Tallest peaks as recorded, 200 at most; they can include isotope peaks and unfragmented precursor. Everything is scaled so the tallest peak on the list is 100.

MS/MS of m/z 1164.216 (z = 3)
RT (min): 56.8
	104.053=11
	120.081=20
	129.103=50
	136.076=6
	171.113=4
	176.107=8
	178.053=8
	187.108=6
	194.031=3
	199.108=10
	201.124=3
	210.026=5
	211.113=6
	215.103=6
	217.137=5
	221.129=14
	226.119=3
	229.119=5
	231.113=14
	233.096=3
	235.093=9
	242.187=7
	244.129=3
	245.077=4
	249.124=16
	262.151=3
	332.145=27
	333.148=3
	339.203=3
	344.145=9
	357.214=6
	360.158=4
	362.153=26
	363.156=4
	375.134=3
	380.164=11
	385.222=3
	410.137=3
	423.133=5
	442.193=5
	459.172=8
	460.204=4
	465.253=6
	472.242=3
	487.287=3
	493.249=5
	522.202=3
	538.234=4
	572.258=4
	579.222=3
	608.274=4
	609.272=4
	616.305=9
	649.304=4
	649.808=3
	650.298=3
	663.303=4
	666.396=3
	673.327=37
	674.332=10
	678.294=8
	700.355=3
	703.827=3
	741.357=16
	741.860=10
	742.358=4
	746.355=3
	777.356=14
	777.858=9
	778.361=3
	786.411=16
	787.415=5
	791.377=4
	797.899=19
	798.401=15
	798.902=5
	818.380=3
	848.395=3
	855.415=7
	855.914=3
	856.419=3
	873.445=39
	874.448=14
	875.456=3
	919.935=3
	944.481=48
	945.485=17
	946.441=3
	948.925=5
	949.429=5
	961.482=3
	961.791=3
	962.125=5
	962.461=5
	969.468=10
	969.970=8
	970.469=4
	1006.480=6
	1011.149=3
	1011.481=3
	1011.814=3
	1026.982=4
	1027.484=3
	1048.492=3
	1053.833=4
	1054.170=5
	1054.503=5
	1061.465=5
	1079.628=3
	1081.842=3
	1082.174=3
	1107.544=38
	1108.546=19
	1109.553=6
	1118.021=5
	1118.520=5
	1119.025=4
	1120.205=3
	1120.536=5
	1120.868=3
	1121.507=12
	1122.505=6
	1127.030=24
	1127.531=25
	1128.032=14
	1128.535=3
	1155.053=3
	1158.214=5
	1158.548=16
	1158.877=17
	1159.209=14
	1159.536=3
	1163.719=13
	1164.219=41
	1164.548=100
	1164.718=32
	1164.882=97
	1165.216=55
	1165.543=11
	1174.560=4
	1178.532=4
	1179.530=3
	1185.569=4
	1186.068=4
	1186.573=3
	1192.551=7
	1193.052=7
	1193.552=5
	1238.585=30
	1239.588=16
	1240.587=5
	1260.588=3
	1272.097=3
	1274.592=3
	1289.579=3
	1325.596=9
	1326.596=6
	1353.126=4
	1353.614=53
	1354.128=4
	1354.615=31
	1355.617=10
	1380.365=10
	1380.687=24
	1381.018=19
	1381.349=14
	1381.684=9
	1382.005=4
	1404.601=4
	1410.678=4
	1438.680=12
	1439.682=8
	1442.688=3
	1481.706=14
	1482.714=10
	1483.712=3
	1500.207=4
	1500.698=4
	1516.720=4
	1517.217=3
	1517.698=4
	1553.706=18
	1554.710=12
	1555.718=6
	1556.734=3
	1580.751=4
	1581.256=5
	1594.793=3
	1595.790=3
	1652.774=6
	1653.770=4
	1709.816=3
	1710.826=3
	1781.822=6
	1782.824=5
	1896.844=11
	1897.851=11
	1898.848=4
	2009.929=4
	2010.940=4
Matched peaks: 104.05: Imm-M, 120.08: Imm-F, 136.08: Imm-Y, 171.11: int LG, 187.11: int DV-28, 199.11: int PT, 201.12: int SL, 215.10: int DV, 221.13: a2, 226.12: int QP, 229.12: int ID, 231.11: b2-18, 233.10: int TM, 235.09: y2, 242.19: int LK, 244.13: int KD, 245.08: int ED, 249.12: b2, 332.15: y3, 333.15: y3 iso1, 344.15: int DVE, 357.21: int DLK, 360.16: int MID, 362.15: b3-18, 363.16: b3-18 iso1, 380.16: b3, 410.14: int DMY, 442.19: y4-18, 459.17: int DVED, 460.20: y4, 465.25: a4, 472.24: int DLKD, 493.25: b4, 538.23: int KDMY, 608.27: b5, 616.31: y5, 663.30: b11^2+, 673.33: y6, 674.33: y6 iso1, 741.36: y13^2+, 741.86: y13^2+ iso1, 742.36: y13^2+ iso2, 777.36: b13^2+, 777.86: b13^2+ iso1, 778.36: b13^2+ iso2, 786.41: y7, 787.42: y7 iso1, 797.90: y14^2+, 798.40: y14^2+ iso1, 798.90: y14^2+ iso2, 818.38: b14-17^2+, 855.42: y15^2+, 855.91: y15^2+ iso1, 856.42: y15^2+ iso2, 873.45: y8, 874.45: y8 iso1, 875.46: y8 iso2, 919.94: y16^2+, 944.48: y9, 945.49: y9 iso1, 948.93: b16^2+, 949.43: b16^2+ iso1, 969.47: y17^2+, 969.97: y17^2+ iso1, 970.47: y17^2+ iso2, 1006.48: b8, 1026.98: y18^2+, 1027.48: y18^2+ iso1, 1107.54: y10, 1108.55: y10 iso1, 1109.55: y10 iso2, 1118.02: b19-18^2+, 1118.52: b19-18^2+ iso1, 1119.03: b19-18^2+ iso2, 1121.51: b9, 1122.51: b9 iso1, 1127.03: b19^2+, 1127.53: b19^2+ iso1, 1128.03: b19^2+ iso2, 1128.54: b19^2+ iso3, 1158.21: prec-18^3+, 1158.55: prec-17^3+, 1158.88: prec-17^3+ iso1, 1159.21: prec-17^3+ iso2, 1159.54: prec-17^3+ iso3, 1164.22: prec^3+, 1164.55: prec^3+ iso1, 1164.88: prec^3+ iso2, 1165.22: prec^3+ iso3, 1178.53: b10, 1179.53: b10 iso1, 1185.57: y21^2+, 1186.07: y21^2+ iso1, 1186.57: y21^2+ iso2, 1192.55: b20^2+, 1193.05: b20^2+ iso1, 1193.55: b20^2+ iso2, 1238.59: y11, 1239.59: y11 iso1, 1240.59: y11 iso2, 1325.60: b11, 1326.60: b11 iso1, 1353.13: b23^2+, 1353.61: y12, 1354.62: y12 iso1, 1355.62: y12 iso2, 1410.68: a12, 1438.68: b12, 1439.68: b12 iso1, 1481.71: y13, 1482.71: y13 iso1, 1483.71: y13 iso2, 1553.71: b13, 1554.71: b13 iso1, 1555.72: b13 iso2, 1556.73: b13 iso3, 1594.79: y14, 1595.79: y14 iso1, 1652.77: b14, 1653.77: b14 iso1, 1709.82: y15, 1710.83: y15 iso1, 1781.82: b15, 1782.82: b15 iso1, 1896.84: b16, 1897.85: b16 iso1, 1898.85: b16 iso2, 2009.93: b17, 2010.94: b17 iso1
Top hit: FTMIDQNRDGFIDVEDLKDMYASLGRQPTD
Confidence: near certain
Share of listed intensity explained: 78%
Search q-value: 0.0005
Order not shown by the fragments: F1-T2, Q6-R8, T29-D30

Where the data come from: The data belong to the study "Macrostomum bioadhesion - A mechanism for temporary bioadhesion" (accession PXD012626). Species: Macrostomum lignano. The sample: strain: DV1; material: tail tissue; extract: deglycosylated. The protease here was Lys-N. Setup: Q Exactive, HCD.